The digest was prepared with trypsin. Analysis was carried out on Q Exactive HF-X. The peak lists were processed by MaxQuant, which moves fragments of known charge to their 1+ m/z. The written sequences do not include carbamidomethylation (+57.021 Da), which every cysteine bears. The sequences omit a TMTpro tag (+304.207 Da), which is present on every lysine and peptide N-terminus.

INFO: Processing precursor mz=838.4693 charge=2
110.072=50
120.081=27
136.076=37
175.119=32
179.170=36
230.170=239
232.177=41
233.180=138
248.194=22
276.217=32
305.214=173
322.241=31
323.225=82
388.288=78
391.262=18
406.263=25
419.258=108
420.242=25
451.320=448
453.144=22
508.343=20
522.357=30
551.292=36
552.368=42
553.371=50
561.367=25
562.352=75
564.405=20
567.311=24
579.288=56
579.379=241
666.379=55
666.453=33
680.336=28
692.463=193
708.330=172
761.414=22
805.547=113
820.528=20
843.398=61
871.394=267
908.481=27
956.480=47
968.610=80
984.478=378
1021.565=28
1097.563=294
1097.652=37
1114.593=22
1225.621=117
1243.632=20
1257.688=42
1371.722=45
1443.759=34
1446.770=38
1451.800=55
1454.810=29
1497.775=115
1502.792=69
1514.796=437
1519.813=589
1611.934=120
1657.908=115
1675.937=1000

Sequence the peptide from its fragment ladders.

Charge 2+ and m/z 838.4693 put the neutral mass of the precursor at 1674.924 Da.

Starting from water plus a proton (19.018), the y series reads from the C-terminus:
y1 451.320: +432.302 = K(+304.21)
y2 579.379: +128.059 = Q
y3 692.463: +113.084 = L/I
y4 805.547: +113.084 = L/I
y5 968.610: +163.063 = Y
y6 1097.652: +129.042 = E
y7 1257.688: +160.036 = C(+57.02)
From the end of the y ladder to the whole peptide (MH+): 418.24 = N with the terminal +304.21

b fragments, read from the N-terminus, starting with one proton (1.007):
b1 419.258: +418.251 = N with the terminal +304.21
b2 579.288: +160.030 = C(+57.02)
b3 708.330: +129.042 = E
b4 871.394: +163.064 = Y
b5 984.478: +113.084 = L/I
b6 1097.563: +113.085 = L/I
b7 1225.621: +128.058 = Q
End of the b ladder to MH+ - H2O: 432.30 = K(+304.21)

The peptide NCEYLIQK is the match, with a theoretical mass of 1674.926 Da. The ladders do not distinguish L from I.

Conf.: 99%
Fragment ions: 1675.937 precursor, 451.320 y1, 984.478 b5, 1097.563 b6, 871.394 b4, 579.379 y2, 692.463 y3, 305.214 intact tag, 708.330 b3, 1225.621 b7, 805.547 y4, 419.258 b1, 968.610 y5, 562.352 y2-NH3, 843.398 a4, 579.288 b2, 956.480 a5, 1257.688 y7, 1097.652 y6, 136.076 imm. Y, 551.292 a2, 680.336 a3, 561.367 y2-H2O, 453.144 int(CEY), 391.262 a1